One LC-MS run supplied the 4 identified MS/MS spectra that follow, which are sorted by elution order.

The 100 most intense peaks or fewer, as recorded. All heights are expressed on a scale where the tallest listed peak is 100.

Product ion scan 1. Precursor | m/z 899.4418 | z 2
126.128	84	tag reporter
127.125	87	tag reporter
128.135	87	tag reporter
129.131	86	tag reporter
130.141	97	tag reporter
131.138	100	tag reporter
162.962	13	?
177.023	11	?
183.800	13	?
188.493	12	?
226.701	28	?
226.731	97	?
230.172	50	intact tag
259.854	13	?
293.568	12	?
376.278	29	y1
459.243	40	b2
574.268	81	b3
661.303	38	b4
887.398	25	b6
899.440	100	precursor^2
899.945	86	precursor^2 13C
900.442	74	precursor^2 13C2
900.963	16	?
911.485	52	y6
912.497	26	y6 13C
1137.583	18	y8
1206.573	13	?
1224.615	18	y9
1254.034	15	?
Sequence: [TMT6plex]-NDDSPEPSGYMK[TMT6plex], probability 90%
Modifications: a TMT 6/10/11-plex tag on the N-terminus and a TMT 6/10/11-plex tag on K12
Error: +1.9 ppm
Order not shown by the fragments: N1-D2, P5-E6, P7-M11

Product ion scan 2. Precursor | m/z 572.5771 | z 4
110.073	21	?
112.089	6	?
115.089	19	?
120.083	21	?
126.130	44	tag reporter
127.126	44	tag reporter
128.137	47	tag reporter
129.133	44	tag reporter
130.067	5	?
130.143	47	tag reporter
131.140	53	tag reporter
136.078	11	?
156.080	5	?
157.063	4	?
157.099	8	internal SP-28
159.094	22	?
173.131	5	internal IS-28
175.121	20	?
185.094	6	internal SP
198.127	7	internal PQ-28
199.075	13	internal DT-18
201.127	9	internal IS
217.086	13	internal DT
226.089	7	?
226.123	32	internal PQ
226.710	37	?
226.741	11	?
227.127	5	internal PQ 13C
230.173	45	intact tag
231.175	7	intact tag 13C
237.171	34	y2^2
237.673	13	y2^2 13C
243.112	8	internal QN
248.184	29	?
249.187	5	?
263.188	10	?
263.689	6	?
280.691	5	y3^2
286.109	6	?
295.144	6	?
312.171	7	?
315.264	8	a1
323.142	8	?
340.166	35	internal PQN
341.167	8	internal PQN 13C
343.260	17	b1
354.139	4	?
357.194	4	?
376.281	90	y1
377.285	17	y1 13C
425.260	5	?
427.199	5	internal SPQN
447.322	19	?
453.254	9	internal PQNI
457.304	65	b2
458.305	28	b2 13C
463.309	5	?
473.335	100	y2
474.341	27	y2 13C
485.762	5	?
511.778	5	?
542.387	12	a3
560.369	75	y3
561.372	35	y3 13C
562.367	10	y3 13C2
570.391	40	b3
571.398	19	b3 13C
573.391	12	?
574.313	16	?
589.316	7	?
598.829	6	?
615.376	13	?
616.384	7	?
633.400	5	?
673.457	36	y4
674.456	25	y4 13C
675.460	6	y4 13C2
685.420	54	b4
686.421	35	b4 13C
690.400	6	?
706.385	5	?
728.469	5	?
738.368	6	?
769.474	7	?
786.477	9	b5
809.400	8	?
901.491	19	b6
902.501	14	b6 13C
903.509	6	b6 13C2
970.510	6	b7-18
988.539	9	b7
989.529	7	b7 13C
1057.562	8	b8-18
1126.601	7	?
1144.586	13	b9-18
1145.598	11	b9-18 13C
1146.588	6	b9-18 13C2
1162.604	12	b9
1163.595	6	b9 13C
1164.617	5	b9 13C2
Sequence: [TMT6plex]-LNIDTDSSSPQNIISPK[TMT6plex], probability 99%
Modifications: a TMT 6/10/11-plex tag on the N-terminus and a TMT 6/10/11-plex tag on K17
Error: +14.0 ppm
Order not shown by the fragments: P10-I13

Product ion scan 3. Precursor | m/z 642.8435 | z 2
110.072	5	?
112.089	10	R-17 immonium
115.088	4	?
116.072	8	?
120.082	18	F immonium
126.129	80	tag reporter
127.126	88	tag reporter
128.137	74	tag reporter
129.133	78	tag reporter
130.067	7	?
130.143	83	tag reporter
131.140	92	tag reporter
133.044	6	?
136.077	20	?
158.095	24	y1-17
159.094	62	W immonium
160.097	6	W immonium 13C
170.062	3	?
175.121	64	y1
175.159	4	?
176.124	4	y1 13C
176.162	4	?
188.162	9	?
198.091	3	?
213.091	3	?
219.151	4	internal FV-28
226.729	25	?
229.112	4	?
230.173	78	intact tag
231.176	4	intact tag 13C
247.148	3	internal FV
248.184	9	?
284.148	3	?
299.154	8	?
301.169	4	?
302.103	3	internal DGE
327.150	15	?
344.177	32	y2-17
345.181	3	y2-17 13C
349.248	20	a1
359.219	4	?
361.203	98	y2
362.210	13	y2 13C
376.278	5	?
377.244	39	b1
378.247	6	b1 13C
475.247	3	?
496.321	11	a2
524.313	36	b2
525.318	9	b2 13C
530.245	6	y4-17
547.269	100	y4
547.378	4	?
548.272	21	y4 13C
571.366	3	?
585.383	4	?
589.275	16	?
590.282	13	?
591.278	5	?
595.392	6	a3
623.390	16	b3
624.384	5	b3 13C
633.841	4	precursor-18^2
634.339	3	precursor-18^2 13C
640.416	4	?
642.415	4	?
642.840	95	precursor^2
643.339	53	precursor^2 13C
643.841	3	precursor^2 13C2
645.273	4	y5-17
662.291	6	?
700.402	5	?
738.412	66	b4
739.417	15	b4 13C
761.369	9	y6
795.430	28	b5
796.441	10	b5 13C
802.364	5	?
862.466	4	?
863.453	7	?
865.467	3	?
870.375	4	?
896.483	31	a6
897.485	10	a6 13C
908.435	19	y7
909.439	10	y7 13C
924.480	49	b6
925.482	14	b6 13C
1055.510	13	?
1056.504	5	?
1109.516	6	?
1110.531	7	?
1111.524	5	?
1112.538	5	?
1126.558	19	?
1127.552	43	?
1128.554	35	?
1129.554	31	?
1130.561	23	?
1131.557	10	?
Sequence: [TMT6plex]-FFVDGEWR, probability 99%
Modifications: a TMT 6/10/11-plex tag on the N-terminus
Error: +17.3 ppm
Order not shown by the fragments: none

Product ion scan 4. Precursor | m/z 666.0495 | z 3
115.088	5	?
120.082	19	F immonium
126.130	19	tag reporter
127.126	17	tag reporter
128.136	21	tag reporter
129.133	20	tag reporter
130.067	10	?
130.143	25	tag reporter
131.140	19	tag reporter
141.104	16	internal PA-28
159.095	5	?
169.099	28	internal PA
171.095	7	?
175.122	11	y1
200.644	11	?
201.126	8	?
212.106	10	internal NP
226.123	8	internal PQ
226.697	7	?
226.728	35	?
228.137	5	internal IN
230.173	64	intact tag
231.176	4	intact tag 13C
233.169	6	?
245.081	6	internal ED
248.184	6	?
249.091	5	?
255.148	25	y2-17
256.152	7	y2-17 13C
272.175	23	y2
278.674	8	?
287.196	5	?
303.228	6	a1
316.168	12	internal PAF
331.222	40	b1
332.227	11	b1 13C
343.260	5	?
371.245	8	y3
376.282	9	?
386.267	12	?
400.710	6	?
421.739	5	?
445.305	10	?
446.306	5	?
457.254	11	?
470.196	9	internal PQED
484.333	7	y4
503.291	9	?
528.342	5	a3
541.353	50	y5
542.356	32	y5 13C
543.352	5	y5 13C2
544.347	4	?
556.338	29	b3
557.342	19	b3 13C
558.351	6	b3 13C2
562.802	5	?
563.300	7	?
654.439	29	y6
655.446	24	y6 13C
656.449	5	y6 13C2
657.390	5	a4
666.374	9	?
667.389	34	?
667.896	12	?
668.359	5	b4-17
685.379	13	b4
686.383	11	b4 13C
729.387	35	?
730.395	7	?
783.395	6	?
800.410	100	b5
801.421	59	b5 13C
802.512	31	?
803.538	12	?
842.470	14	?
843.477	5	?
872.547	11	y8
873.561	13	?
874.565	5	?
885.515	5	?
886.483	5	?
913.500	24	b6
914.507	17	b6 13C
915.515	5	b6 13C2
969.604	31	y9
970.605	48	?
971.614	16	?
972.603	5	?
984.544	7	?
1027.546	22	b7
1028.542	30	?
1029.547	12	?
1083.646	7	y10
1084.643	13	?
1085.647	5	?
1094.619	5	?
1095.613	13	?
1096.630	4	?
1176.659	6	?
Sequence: [TMT6plex]-TPQEDINPAFIGLVPR, probability 99%
Modifications: a TMT 6/10/11-plex tag on the N-terminus
Error: +13.7 ppm
Order not shown by the fragments: P2-Q3, A9-F10

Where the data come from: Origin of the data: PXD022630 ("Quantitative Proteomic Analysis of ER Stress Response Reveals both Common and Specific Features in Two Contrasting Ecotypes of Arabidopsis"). The sample was sourced from Arabidopsis thaliana. The sample: material: whole seedlings. The digest was prepared with trypsin. Instrument and fragmentation method: Q Exactive, HCD.